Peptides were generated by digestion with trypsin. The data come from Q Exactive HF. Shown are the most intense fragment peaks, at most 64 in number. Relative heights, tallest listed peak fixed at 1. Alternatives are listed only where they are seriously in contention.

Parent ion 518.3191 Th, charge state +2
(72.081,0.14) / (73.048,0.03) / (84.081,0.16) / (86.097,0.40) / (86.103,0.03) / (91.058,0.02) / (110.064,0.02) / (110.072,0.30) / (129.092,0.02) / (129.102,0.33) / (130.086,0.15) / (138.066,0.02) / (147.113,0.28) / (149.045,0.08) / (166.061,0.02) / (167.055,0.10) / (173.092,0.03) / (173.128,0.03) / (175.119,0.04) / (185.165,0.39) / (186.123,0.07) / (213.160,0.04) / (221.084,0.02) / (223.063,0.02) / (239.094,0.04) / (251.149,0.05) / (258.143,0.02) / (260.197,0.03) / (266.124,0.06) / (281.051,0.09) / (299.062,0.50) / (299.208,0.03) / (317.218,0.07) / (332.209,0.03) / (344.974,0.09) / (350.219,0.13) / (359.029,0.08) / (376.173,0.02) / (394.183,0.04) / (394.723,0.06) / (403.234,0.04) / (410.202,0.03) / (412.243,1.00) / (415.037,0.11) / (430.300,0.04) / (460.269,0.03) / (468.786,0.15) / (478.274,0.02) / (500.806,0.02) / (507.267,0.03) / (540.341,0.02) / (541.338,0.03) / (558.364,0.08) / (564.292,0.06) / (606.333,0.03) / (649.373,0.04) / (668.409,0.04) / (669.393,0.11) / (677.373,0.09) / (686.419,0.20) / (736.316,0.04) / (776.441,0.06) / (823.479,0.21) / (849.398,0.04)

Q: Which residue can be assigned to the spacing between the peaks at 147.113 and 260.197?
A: Subtraction gives 113.084, which matches the residue mass of leucine or isoleucine (L/I) (113.084).

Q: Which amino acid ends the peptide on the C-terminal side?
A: K (lysine).

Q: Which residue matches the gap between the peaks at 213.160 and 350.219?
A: For a gap of 137.059, the match is histidine (H), with residue mass 137.059.

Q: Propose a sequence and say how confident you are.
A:
1. VIHQQLGIK - almost certain, 99%

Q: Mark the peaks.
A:
147.113 y1
260.197 y2
317.218 y3
430.300 y4
558.364 y5
686.419 y6
823.479 y7
412.243 y7^2
468.786 y8^2
213.160 b2
350.219 b3
478.274 b4
606.333 b5
776.441 b7
129.102 y1-H2O
130.086 y1-NH3
299.208 y3-H2O
541.338 y5-NH3
669.393 y6-NH3
332.209 b3-H2O
460.269 b4-H2O
185.165 a2
251.149 internal-IH
266.124 internal-HQ
394.183 internal-HQQ
507.267 internal-IHQQ
72.081 V immonium
84.081 K-NH3 immonium
86.097 L/I immonium
110.072 H immonium